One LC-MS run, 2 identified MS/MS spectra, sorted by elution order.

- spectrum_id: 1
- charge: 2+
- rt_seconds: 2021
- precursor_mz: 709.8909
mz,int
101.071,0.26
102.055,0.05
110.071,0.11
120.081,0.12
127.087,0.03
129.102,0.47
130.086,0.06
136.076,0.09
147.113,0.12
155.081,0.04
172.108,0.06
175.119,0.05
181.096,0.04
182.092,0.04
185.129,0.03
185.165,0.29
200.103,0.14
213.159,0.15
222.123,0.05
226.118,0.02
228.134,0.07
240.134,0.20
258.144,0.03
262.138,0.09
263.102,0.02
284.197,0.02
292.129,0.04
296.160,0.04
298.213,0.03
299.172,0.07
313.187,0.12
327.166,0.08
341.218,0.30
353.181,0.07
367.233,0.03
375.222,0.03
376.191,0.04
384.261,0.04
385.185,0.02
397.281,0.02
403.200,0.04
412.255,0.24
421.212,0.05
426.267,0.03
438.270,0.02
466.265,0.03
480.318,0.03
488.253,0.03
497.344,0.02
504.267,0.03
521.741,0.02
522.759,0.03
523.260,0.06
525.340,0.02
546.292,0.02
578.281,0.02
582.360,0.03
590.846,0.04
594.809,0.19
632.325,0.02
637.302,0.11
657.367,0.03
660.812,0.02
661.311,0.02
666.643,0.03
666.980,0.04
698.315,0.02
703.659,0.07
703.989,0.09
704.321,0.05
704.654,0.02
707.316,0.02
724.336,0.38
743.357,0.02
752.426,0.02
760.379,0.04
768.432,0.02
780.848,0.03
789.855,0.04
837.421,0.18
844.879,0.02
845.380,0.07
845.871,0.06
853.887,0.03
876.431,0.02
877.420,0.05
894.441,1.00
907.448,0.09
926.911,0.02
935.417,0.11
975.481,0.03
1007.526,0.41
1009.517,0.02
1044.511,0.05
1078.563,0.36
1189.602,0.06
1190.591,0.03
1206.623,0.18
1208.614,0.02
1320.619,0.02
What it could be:
1. LVQALGLSNFNSR, 99%
Monoisotopic mass: 1417.7678 Da
Precursor error: -0.4 ppm
Matched intensity: 61%
Fragment annotation: 101.071 Imm-Q, 120.081 Imm-F, 172.108 int(QA-CO), 175.119 y1, 185.129 int(AL), 185.165 a2, 200.103 int(QA), 213.159 b2, 228.134 int(VQ), 284.197 int(LGL), 299.172 int(VQA), 313.187 int(QAL), 341.218 b3, 376.191 y3, 384.261 a4, 412.255 b4, 497.344 a5, 504.267 y9²⁺, 523.260 y4, 525.340 b5, 582.360 b6, 594.809 y11-H2O²⁺, 637.302 y5, 707.316 y6-NH3, 724.336 y6, 837.421 y7, 876.431 y8-H2O, 877.420 y8-NH3, 894.441 y8, 1007.526 y9, 1078.563 y10, 1189.602 y11-NH3, 1206.623 y11
Looks chimeric with: EKYQEEFEHFQQELDK, 3+, precursor 709.66. Ions: 147.113 y1, 258.144 b2, 262.138 y2, 375.222 y3, 632.325 y5, 760.379 y6, 907.448 y7, 1044.511 y8, 1320.619 y10

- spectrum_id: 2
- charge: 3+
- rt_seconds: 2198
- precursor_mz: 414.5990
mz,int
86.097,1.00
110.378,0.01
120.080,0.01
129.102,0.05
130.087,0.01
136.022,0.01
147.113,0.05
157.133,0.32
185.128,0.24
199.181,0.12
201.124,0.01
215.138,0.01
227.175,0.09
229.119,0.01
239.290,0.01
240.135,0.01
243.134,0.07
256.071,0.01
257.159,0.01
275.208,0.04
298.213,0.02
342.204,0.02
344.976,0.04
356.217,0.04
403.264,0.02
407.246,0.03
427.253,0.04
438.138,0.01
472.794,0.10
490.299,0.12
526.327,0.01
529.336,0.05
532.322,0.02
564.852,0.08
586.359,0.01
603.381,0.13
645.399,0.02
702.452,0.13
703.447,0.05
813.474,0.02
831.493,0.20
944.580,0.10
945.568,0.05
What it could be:
1. IALLEVLSQKK, 99%
Monoisotopic mass: 1240.7755 Da
Precursor error: -0.2 ppm
Matched intensity: 92%
Fragment annotation: 86.097 Imm-L/I, 129.102 y1-H2O, 130.087 y1-NH3, 147.113 y1, 157.133 a2, 185.128 b2, 199.181 int(LL-CO), 201.124 int(LS), 215.138 int(LE-CO), 227.175 int(LL), 229.119 int(EV), 243.134 int(LE), 257.159 int(QK), 275.208 y2, 298.213 b3, 342.204 int(LEV), 356.217 int(LLE), 403.264 y3, 407.246 y7-H2O²⁺, 427.253 int(ALLE), 472.794 y8²⁺, 490.299 y4, 529.336 y9²⁺, 564.852 y10²⁺, 586.359 y5-NH3, 603.381 y5, 702.452 y6, 813.474 y7-H2O, 831.493 y7, 944.580 y8

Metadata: The analysed material came from Homo sapiens. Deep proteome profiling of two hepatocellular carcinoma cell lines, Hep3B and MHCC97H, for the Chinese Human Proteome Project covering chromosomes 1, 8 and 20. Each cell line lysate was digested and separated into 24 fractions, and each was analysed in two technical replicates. Conditions of this sample: run type: fraction series; strain: Hep3B; material: cells; health: hepatocellular carcinoma; method: Q Exactive, data-dependent LC-MS/MS; fraction: fraction 20. How were the ions fragmented? By HCD.